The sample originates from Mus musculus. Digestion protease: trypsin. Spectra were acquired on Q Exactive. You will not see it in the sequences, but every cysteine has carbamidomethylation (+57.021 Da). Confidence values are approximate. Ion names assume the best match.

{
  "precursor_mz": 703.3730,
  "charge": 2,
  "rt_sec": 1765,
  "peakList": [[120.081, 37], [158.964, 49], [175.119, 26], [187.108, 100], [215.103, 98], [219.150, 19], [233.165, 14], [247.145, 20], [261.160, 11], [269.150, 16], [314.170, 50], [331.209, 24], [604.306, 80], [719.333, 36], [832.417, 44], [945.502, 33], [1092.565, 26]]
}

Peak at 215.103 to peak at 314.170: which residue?
Observed 99.067, residue mass 99.068, matched to valine (V).

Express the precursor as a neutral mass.
It is 1404.731 Da, since (m/z − 1.00728) × 2 gives that value.

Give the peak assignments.
F immonium = 120.08; y1 = 175.12; a2 = 187.11; b2 = 215.10; VF-CO internal = 219.15; FL-CO internal = 233.17; VF internal = 247.15; FL internal = 261.16; b3 = 314.17; y3 = 331.21; y6 = 604.31; y7 = 719.33; y8 = 832.42; y9 = 945.50; y10 = 1092.57

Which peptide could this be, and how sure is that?
DVVFLIDGSEGVR
Estimated probability: 99%

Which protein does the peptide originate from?
Collagen alpha-3(VI) chain (Col6a3, E9PWQ3), residues 1026 to 1038.

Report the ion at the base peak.
It is a2 at m/z 187.108: the first 2 residues (DV), charge 1+, minus CO.

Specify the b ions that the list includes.
b2 and b3.